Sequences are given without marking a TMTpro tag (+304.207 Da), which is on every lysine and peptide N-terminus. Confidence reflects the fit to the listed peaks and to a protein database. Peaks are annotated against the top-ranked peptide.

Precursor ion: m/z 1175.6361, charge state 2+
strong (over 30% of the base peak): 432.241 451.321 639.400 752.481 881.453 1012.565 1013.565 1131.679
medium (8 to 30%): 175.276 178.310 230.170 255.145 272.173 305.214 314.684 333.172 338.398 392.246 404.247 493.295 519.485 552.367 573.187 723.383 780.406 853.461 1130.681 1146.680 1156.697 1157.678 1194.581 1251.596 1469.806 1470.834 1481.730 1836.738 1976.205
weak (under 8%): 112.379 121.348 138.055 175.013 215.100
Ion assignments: y1+ at 451.321 | y2+ at 552.367 | y3+ at 639.400 | y4+ at 752.481 | y8+ at 1156.697 | y11+ at 1469.806 | b1+ at 392.246 | b2+ at 493.295 | b4+ at 723.383 | b5+ at 780.406 | b6+ at 881.453 | b9+ at 1194.581 | b10+ at 1251.596 | a6+ at 853.461 | whole tag at 305.214
Interpretation: STTEGTPTDGFTVLSTK
Estimated confidence: 0.99
Molecular formula: C90[13C]14H170N20[15N]4O36 | Calculated monoisotopic mass: 2349.2561 Da | Intensity explained: 43% | Bond coverage: 11 of 16 | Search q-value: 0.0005 | Protein match: Core histone macro-H2A.1 (Macroh2a1, Q9QZQ8) | Position in protein: 173-189 | Measured neutral mass: 2349.258 Da | Residues whose order the peaks leave open: T3-E4, P7-D9, F11-V13

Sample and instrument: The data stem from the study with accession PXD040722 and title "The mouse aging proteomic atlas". This one is from Mus musculus. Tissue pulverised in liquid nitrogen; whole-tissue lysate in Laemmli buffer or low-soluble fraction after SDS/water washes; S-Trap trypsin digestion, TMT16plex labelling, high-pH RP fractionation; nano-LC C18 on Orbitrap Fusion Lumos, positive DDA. Sample details: strain: C57BL/6J; genotype: wild type; mixed in run: ages 6, 15, 24 and 30 months. Digested with trypsin. Instrument of acquisition: Orbitrap Fusion Lumos.